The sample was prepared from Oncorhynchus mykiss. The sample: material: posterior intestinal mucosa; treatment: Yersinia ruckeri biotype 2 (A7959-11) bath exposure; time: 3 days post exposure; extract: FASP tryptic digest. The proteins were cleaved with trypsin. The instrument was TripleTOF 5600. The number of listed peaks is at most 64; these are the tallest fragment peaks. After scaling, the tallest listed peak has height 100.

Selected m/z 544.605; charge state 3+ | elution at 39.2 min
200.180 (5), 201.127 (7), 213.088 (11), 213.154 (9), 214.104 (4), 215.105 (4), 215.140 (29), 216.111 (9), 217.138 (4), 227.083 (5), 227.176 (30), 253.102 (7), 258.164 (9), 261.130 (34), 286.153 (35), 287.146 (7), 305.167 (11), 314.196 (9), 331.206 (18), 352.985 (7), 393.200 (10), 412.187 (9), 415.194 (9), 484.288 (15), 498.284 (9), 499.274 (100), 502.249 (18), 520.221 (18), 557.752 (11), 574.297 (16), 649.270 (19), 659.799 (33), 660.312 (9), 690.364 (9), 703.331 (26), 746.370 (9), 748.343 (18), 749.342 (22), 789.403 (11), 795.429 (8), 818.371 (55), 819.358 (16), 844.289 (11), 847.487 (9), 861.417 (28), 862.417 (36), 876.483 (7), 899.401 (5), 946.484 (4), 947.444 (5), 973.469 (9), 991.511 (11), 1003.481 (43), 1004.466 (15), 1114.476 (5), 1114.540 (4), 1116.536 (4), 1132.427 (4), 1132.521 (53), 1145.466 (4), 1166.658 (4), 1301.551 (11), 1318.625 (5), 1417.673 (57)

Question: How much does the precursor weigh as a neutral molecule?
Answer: The value is 1630.793 Da, the product of (m/z − 1.00728) and 3.

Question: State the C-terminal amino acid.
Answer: Arginine (R)

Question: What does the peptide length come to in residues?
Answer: Length: 14 residues.

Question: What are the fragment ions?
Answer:
y3 +VGR 331.206
y5 +NE 574.297
y6 +E 703.331
y7 +D 818.371
y9 +GK 1003.481
y9++ 502.249
y10 +E 1132.521
y11 +W 1318.625
y11++ 659.799
y12 +V 1417.673
b2 +TI 215.140
y10-H2O++ 557.752
y11-NH3 1301.551

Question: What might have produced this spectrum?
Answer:
  TIVWEGKDENEVGR (0.99)